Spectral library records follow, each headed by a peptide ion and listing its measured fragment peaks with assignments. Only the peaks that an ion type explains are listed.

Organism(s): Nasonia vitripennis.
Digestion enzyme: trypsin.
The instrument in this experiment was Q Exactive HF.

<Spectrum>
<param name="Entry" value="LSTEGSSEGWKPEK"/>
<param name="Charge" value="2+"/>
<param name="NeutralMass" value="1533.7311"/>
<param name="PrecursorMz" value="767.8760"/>
<MZ>129.102 147.113 173.128 201.123 284.160 373.207 413.205 483.293 501.306 658.814 667.815 711.329 744.409 873.449 960.477 1047.518 1104.529 1334.647</MZ>
<intensity>78 30 13 12 32 100 8 7 29 8 43 29 30 10 36 13 66 12</intensity>
<assignment>"y1-H2O" "y1" "a2" "b2" "b3-H2O" "y3" "b4-H2O" "y4-H2O" "y4" "y12-H2O++" "y12++" "y13++" "y6" "y7" "y8" "y9" "y10" "y12"</assignment>
</Spectrum>
Reliability: 99%

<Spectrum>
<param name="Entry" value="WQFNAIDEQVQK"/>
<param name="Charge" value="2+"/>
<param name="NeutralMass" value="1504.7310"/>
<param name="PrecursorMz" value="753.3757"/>
<MZ>120.081 129.102 130.086 147.113 159.091 257.160 258.144 298.118 315.144 631.341 746.370 859.451 930.494 1044.531 1191.599 1302.630</MZ>
<intensity>37 65 21 36 100 9 18 39 35 14 28 20 19 21 46 13</intensity>
<assignment>"F immonium" "y1-H2O" "y1-NH3" "y1" "W immonium" "y2-H2O" "y2-NH3" "b2-NH3" "b2" "y5" "y6" "y7" "y8" "y9" "y10" "y11-NH3"</assignment>
</Spectrum>
Reliability: 99%

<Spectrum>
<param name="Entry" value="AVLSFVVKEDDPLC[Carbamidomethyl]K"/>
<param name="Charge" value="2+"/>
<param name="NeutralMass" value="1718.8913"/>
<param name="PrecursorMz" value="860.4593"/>
<MZ>120.081 129.102 130.086 143.118 147.112 171.112 307.143 500.287 517.279 617.370 632.308 775.404 876.368 1004.463 1103.541 1202.606 1203.616 1436.698</MZ>
<intensity>19 45 20 18 33 28 44 17 100 15 12 18 23 34 34 23 46 16</intensity>
<assignment>"F immonium" "y1-H2O" "y1-NH3" "a2" "y1" "b2" "y2" "b5-H2O" "y4" "b6" "y5" "y13++" "y7" "y8" "y9" "y10" "b11" "y12"</assignment>
</Spectrum>
Reliability: 90%

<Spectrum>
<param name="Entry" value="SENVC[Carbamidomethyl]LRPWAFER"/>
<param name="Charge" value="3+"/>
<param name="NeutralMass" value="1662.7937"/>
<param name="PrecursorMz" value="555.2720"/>
<MZ>120.080 133.043 175.118 186.123 189.086 199.070 214.117 217.082 270.191 303.126 313.113 331.123 374.146 430.208 451.228 481.251 522.263 537.793 617.809 667.343 708.342 715.851 724.365 779.883 780.378 787.380 788.884 805.397 944.473 1057.551 1217.580</MZ>
<intensity>4 3 17 9 48 2 3 30 1 1 1 11 1 1 3 10 3 17 53 29 3 15 100 5 9 1 5 21 3 1 4</intensity>
<assignment>"F immonium" "C(cam) immonium" "y1" "internal NV-CO" "a2" "b2-H2O" "internal NV" "b2" "internal LR" "a3" "b3-H2O" "b3" "internal NVC[Carbamidomethyl]" "b7++" "y3" "y7++" "y4" "y8++" "y9++" "y10++" "y5" "y11-NH3++" "y11++" "y12-H2O++" "y12-NH3++" "y6-H2O" "y12++" "y6" "y7-NH3" "y8-NH3" "y9-NH3"</assignment>
</Spectrum>
Reliability: 99%

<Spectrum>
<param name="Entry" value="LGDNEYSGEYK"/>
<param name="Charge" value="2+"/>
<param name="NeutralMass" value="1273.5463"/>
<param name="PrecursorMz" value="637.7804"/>
<MZ>102.055 129.102 130.086 136.075 143.117 147.112 171.112 230.076 244.091 286.139 287.096 310.175 383.152 400.179 437.165 496.239 512.199 529.220 583.270 746.334 857.366 875.373 972.396 989.420 1104.445 1144.430 1161.468</MZ>
<intensity>5 37 12 21 22 35 40 5 14 25 5 62 14 5 5 32 17 5 80 100 11 28 5 27 35 13 75</intensity>
<assignment>"E immonium" "y1-H2O" "y1-NH3" "Y immonium" "a2" "y1" "b2" "internal DN" "internal NE" "b3" "internal GDN" "y2" "b4-NH3" "b4" "internal EYSG" "y4" "b5-NH3" "b5" "y5" "y6" "y7-H2O" "y7" "y8-NH3" "y8" "y9" "y10-NH3" "y10"</assignment>
</Spectrum>
Reliability: 99%